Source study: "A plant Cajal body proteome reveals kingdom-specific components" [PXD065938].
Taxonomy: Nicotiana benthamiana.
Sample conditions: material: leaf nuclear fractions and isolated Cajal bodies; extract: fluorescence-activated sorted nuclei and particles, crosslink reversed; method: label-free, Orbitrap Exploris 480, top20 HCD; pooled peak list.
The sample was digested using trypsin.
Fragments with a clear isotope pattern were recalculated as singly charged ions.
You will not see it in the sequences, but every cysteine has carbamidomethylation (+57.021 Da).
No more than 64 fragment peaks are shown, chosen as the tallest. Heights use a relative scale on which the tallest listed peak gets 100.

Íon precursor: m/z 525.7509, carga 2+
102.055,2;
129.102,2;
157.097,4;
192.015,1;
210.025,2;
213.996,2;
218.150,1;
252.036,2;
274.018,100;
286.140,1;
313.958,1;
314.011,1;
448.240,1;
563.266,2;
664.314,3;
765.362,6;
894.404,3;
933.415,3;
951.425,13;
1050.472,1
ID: VGETTDTEAK
ID confidence: secure
Mods: none
Monoisotopic mass: 1049.4877 Da
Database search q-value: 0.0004
Peak assignments: 951.425: y9, 765.362: y7, 157.097: b2, 664.314: y6, 894.404: y8, 933.415: y9-18, 102.055: imm(E), 563.266: y5, 129.102: a2, 286.140: b3, 218.150: y2, 448.240: y4